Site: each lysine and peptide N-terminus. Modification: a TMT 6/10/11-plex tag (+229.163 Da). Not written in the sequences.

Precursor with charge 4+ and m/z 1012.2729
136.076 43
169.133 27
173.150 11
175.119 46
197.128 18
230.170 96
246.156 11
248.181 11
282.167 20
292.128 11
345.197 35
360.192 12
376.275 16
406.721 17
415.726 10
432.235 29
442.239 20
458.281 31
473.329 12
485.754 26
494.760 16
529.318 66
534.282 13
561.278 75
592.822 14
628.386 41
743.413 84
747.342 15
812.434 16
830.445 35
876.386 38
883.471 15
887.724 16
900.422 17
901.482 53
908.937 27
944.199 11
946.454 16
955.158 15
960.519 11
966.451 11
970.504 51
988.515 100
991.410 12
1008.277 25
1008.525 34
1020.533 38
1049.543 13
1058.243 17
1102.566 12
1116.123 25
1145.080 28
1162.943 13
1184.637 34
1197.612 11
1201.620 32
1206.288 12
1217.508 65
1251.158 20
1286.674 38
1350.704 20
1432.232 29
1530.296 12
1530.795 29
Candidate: DLAVDSASPVYQAVIKNQNKPEDEADEWAR (99%)
Mods: only the fixed ones
Formula: C169[13C]12H284N43[15N]3O58
Monoisotopic mass: 4045.1001 Da
Backbone bonds with an ion: 18 of 29
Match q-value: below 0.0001
Taxon: Equus caballus
Residues the ladder does not order: P9-V10, Y11-N17, Q18-K20, P21-E22, A25-D26
Labelled peaks:
  988.515 b8
  230.170 tag ion
  743.413 b5
  561.278 y4
  529.318 b3
  1217.508 y10
  901.482 b7
  970.504 b8-H2O
  175.119 y1
  136.076 immonium Y
  628.386 b4
  876.386 y7
  830.445 b6
  345.197 b1
  1184.637 b10
  458.281 b2
  432.235 y3
  169.133 PV-CO internal
  908.937 y13^2
  197.128 PV internal
  900.422 y13-NH3^2
  812.434 b6-H2O
  883.471 b7-H2O
  747.342 y6
  360.192 PVY internal
  991.410 y8
  292.128 YQ internal
  246.156 y2
  960.519 a8

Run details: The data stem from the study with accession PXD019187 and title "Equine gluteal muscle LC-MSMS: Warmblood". Species: Equus caballus. The sample: strain: Warmblood; material: gluteus medius muscle; mixed groups: myofibrillar myopathy and control horses in one TMT10 set; extract: RIPA buffer protein extract, tryptic peptides. Protease used: trypsin. Spectra were acquired on Q Exactive HF.